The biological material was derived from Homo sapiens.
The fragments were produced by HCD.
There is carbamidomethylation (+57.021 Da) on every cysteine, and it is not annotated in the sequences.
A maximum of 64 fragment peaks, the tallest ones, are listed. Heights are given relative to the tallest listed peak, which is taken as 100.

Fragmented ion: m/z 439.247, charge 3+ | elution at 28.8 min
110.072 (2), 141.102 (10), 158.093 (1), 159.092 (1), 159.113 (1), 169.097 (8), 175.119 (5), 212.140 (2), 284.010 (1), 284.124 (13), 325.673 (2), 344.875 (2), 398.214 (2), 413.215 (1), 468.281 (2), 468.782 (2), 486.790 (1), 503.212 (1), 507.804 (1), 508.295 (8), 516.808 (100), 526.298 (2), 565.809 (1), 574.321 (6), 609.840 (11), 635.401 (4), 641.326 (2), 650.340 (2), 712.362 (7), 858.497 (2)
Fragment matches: 175.119 [y1 +R], 635.401 [y5], 468.281 [y8++ +GSR], 516.808 [y9++ +P], 344.875 [y9+++], 574.321 [y10++ +D], 609.840 [y11++ +A], 169.097 [b2 +PA], 284.124 [b3 +D], 158.093 [y1-NH3], 507.804 [y9-H2O++], 508.295 [y9-NH3++], 565.809 [y10-NH3++], 141.102 [a2], 398.214 [int PGSR], 110.072 [imm H], 468.782 [y8++ iso1]
Ranking:
  PADPGSRPHLIR: 99%
Elemental formula: C57H94N20O16
Explained intensity: 88%
Bond coverage: 6 of 11
Source protein: Myelin basic protein (MBP, P02686)